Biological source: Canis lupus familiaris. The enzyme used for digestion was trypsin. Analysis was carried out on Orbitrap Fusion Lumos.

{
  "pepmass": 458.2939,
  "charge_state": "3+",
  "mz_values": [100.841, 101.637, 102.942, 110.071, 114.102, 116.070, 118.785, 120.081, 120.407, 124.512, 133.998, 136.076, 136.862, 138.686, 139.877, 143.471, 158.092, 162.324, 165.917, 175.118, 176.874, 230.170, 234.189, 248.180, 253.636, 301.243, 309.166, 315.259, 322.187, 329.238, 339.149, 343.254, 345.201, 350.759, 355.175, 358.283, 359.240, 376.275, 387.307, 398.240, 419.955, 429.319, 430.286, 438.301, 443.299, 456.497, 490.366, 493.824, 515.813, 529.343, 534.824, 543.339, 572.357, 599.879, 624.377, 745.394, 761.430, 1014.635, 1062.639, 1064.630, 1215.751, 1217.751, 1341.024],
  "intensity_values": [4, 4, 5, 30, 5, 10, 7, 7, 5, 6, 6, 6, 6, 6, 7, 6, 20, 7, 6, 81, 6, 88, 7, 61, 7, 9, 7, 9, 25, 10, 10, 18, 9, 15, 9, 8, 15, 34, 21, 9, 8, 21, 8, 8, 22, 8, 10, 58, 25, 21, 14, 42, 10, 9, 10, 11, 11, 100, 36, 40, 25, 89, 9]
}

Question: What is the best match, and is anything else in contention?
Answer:
* (tmt)-LK(tmt)ANEALR (high, 95%)

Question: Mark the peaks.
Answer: 175.118 (y1), 359.240 (y3), 515.813 (y7++), 343.254 (b1), 350.759 (b2++), 443.299 (b4++), 1014.635 (b5), 543.339 (b6++), 599.879 (b7++), 158.092 (y1-NH3), 534.824 (b6-NH3++), 315.259 (a1), 230.170 (tag ion)

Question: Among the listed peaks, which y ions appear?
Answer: y1, y3 and y7.

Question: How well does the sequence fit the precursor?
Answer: Calculated m/z 458.2941 implies an error of -0.4 ppm.

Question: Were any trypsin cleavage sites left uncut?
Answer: It contains 1, located after K2.

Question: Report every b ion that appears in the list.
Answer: b1, b2, b4, b5, b6 and b7.